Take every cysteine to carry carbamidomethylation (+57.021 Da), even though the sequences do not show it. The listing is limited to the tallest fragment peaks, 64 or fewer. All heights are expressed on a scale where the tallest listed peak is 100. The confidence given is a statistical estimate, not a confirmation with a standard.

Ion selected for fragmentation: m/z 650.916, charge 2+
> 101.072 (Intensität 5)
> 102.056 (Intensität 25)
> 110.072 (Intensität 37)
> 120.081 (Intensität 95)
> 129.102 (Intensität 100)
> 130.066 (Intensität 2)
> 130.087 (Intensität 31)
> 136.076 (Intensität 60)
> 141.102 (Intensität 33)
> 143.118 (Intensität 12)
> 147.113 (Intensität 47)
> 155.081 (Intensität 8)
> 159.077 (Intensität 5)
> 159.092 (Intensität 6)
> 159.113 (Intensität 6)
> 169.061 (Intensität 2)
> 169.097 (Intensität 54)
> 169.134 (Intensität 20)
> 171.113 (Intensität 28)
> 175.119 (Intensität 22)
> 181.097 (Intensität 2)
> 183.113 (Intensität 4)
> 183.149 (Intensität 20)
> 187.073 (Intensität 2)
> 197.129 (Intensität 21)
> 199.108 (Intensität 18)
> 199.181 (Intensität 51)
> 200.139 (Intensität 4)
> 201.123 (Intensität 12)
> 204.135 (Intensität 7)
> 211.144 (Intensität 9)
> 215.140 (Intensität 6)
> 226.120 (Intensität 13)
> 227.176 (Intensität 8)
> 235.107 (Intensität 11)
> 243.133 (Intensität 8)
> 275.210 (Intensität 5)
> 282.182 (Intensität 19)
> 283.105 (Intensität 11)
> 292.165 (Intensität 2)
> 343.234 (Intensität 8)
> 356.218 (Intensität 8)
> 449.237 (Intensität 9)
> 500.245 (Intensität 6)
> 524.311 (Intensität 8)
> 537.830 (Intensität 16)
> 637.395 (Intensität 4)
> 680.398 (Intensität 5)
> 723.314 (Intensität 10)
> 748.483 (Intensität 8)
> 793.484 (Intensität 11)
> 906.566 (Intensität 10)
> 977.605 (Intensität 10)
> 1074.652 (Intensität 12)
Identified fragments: 102.06: imm(E), 129.10: y1-H2O+, 130.09: y1-NH3+, 136.08: imm(Y), 147.11: y1+, 199.18: a2+, 227.18: b2+, 275.21: y2+, 282.18: int(IPA), 356.22: int(ILE), 524.31: int(PAILE), 537.83: y9++, 637.40: int(PAILEL), 680.40: y5+, 793.48: y6+, 906.57: y7+, 977.61: y8+, 1074.65: y9+
Best hit: LIPAILELYKK
Conf.: very high, 99%
Modified residues: none | Explained intensity: 45% | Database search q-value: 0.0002 | Precursor neutral mass: 1299.817 Da | Order not fixed by the main ion series: E7-Y9

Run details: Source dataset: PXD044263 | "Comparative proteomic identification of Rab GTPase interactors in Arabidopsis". This one is from Arabidopsis thaliana. Conditions of this sample: strain: Col-0; material: roots; treatment: naphthyl acetic acid; dose: 5 µM; time: 3 days after treatment (17 days growth); medium: 0.3x Murashige and Skoog, 1% sucrose, liquid; extract: anti-GFP co-immunoprecipitation of crosslinked microsomes. The proteins had been digested by trypsin. The instrument in this experiment was Q Exactive.